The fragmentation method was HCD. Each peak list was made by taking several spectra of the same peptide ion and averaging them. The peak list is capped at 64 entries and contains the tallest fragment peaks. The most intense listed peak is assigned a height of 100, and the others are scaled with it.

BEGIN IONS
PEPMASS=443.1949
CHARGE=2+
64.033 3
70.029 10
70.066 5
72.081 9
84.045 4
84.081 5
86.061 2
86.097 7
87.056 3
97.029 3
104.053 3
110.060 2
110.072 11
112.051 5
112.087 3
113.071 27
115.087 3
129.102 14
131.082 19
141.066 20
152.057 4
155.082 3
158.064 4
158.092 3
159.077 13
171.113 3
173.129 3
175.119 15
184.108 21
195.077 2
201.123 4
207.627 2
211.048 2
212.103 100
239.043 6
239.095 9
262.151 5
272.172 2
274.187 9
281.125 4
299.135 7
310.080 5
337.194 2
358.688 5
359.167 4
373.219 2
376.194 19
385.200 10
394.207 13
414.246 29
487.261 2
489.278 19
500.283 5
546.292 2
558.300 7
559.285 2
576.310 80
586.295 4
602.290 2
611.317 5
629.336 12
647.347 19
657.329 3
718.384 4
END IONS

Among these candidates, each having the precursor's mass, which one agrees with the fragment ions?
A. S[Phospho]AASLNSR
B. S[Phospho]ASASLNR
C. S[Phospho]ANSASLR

(A)

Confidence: 0.99
Ion assignments: 86.097 [immonium L/I], 87.056 [immonium N], 112.087 [immonium R-NH3], 131.082 [int(AS-CO)], 141.066 [b2-H3PO4], 158.092 [y1-NH3], 159.077 [int(AS)], 173.129 [int(SL-CO)], 175.119 [y1], 201.123 [int(SL)], 211.048 [a2], 212.103 [b3-H3PO4], 239.043 [b2], 262.151 [y2], 299.135 [b4-H3PO4], 310.080 [b3], 359.167 [y3-NH3], 376.194 [y3], 394.207 [precursor-H3PO4++], 489.278 [y4], 558.300 [y5-H2O], 559.285 [y5-NH3], 576.310 [y5], 629.336 [y6-H2O], 647.347 [y6], 718.384 [y7]